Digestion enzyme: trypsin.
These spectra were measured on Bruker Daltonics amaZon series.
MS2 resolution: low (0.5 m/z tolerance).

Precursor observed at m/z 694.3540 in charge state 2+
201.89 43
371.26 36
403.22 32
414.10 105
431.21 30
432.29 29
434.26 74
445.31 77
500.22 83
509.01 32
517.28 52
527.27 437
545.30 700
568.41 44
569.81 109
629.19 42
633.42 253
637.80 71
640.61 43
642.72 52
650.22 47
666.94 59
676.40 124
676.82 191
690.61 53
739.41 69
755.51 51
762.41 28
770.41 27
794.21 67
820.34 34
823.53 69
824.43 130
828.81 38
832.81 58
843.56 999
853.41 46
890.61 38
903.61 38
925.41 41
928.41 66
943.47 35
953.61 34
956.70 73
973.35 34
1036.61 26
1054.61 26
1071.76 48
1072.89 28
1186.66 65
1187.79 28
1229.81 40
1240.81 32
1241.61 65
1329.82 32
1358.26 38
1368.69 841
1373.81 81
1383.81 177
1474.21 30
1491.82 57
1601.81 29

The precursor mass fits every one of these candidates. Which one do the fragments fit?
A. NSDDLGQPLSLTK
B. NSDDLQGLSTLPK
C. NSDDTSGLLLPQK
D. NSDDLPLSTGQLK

Best fit: D
Count the b and y ions that match: 9 for A, 9 for B, 9 for C and 14 for D.

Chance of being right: 0.99
Fragment annotation:
* 371.26 = y3-NH3+
* 414.10 = b4-H2O+
* 445.31 = y4+
* 517.28 = a5+
* 527.27 = b5-H2O+
* 545.30 = b5+
* 633.42 = y6+
* 755.51 = b7+
* 824.43 = b8-H2O+
* 843.56 = y8+
* 925.41 = b9-H2O+
* 943.47 = b9+
* 956.70 = y9+
* 1054.61 = y10-NH3+
* 1071.76 = y10+
* 1072.89 = y10+ 13C
* 1186.66 = y11+
* 1187.79 = y11+ 13C
* 1241.61 = b12+